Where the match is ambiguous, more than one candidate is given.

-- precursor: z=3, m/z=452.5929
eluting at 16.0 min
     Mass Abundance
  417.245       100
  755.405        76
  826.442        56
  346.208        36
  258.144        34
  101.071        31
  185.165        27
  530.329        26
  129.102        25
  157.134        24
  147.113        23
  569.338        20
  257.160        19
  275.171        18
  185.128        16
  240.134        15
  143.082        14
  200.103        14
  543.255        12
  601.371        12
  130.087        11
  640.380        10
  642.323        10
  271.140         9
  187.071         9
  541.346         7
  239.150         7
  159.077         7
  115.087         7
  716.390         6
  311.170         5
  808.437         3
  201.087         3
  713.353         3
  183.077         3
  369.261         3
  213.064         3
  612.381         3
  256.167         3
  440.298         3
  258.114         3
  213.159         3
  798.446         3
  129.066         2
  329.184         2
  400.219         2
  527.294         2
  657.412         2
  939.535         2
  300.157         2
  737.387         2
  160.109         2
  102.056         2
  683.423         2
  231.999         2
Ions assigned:
y1	147.113
y2	275.171
y3	346.208
y4	417.245
y5	530.329
y6	601.371
y7	716.390
b2	213.159
b3	369.261
b4	440.298
b5	569.338
b6	640.380
b7	755.405
b8	826.442
b9	939.535
y1-H2O	129.102
y1-NH3	130.087
y2-H2O	257.160
y2-NH3	258.144
y3-NH3	329.184
y4-NH3	400.219
b7-H2O	737.387
b8-H2O	808.437
a2	185.165
a5	541.346
a6	612.381
a8	798.446
int AA-CO	115.087
int AA	143.082
int AI-CO	157.134
int AD-CO	159.077
int AE-H2O	183.077
int AI	185.128
int AD	187.071
int AQ	200.103
int AE	201.087
int AIA	256.167
int AAQ	271.140
int DAI	300.157
imm. Q	101.071
imm. E	102.056
Call: LVRAEADAIAAQK
Confidence in the match: 99%
Modified residues: none; Calculated monoisotopic mass: 1354.7569 Da; Mass error: +0.0 ppm; Observed mass: 1354.757 Da

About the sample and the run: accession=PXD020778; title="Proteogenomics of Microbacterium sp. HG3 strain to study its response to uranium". Biological source: Microbacterium sp. Conditions of this sample: strain: HG3. Digested with trypsin. The peptides were measured on Q Exactive HF.